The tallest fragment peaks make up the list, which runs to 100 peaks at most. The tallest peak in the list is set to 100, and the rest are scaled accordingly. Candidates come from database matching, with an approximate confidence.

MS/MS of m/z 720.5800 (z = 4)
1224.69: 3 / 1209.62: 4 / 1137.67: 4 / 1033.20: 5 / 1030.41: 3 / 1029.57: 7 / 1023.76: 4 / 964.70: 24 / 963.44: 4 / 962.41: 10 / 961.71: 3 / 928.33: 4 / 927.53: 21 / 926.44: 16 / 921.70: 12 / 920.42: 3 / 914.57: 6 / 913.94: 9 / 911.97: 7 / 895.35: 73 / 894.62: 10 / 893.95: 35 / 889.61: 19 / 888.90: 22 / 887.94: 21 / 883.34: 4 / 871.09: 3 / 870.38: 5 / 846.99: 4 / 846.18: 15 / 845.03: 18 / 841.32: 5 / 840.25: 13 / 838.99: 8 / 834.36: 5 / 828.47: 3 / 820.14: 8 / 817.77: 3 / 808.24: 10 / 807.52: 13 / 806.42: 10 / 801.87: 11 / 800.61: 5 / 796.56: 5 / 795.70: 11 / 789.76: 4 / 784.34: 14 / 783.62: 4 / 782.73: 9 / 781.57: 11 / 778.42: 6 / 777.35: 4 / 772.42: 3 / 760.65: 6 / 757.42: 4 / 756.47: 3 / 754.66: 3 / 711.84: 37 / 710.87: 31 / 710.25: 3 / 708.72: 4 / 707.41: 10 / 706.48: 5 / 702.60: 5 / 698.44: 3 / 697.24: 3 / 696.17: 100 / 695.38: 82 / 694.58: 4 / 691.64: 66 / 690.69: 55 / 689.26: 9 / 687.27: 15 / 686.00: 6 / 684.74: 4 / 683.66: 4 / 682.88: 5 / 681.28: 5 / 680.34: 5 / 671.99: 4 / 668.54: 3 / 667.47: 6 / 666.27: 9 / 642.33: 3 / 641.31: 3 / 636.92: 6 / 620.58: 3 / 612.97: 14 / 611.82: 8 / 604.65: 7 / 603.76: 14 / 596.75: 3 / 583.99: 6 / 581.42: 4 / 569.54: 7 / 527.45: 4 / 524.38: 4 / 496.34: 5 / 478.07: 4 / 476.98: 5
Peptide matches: {"VPFDAATLHTSTAMAAQHGMDDDGTGQK[Label:13C(6)]": 0.99}
Chemical formula: C113[13C]6H185N35O44S2
Intensity explained: 16%
Bond coverage: 7 of 27
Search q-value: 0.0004
From protein: Gelsolin (Gsn, P13020)
Location: 418-445
Organism: Mus musculus
Precursor neutral mass: 2878.291 Da
Ions assigned: 895.35 [y26(3+)] | 964.70 [y19(2+)] | 927.53 [y27(3+)] | 926.44 [b18(2+)] | 795.70 [b23(3+)] | 689.26 [y20(3+)] | 913.94 [y18(2+)] | 1029.57 [y10] | 496.34 [y5] | 1030.41 [y10 13C]

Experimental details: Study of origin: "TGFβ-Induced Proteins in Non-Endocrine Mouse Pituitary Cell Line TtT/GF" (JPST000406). Source organism: Mus musculus. Sample conditions: strain: TtT/GF; material: cultured cells; silac mix: vehicle (light) and TGFβ (heavy); fraction: fraction 4. The proteins underwent trypsin digestion. MS used: LTQ Orbitrap. Fragment masses are of low resolution, good to about 0.5 m/z.